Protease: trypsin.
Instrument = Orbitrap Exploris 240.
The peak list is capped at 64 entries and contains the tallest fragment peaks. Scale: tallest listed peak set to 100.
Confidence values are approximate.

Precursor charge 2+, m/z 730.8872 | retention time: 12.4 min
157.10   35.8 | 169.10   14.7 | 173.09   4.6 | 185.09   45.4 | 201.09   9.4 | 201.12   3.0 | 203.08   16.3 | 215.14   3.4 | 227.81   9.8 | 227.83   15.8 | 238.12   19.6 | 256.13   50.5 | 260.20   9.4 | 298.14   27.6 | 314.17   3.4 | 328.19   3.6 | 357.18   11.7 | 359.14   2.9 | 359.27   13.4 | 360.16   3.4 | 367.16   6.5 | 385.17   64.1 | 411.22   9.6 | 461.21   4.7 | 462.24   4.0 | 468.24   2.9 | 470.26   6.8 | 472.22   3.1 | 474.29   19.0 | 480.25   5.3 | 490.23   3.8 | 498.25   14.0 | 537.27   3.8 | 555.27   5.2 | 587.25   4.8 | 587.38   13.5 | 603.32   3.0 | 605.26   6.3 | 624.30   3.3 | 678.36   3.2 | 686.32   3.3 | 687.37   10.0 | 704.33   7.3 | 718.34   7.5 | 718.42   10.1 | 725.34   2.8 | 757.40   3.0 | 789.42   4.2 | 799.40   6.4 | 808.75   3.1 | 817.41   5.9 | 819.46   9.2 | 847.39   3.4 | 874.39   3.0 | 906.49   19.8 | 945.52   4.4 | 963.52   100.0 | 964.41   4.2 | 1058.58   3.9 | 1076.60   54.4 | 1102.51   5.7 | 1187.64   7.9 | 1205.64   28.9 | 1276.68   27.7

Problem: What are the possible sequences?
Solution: {"SPAELGSTMLDVLK": 0.99}

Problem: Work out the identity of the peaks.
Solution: y2 (260.20) | y3 (359.27) | y4 (474.29) | y5 (587.38) | y6 (718.42) | y7 (819.46) | y8 (906.49) | y9 (963.52) | y10 (1076.60) | y11 (1205.64) | y11++ (603.32) | y12 (1276.68) | y13++ (687.37) | b2 (185.09) | b3 (256.13) | b4 (385.17) | b5 (498.25) | b6 (555.27) | b9 (874.39) | b11 (1102.51) | y9-H2O (945.52) | y10-H2O (1058.58) | y11-H2O (1187.64) | y13-H2O++ (678.36) | b3-H2O (238.12) | b4-H2O (367.16) | b5-H2O (480.25) | b6-H2O (537.27) | b7-H2O (624.30) | b8-H2O (725.34) | a2 (157.10) | a4 (357.18) | a5 (470.26) | int PA (169.10) | int AE-CO (173.09) | int AE (201.09) | int PAE (298.14) | int AEL (314.17) | int LDV (328.19) | int MLD (360.16) | int PAEL (411.22) | int TMLD (461.21) | int PAELG (468.24)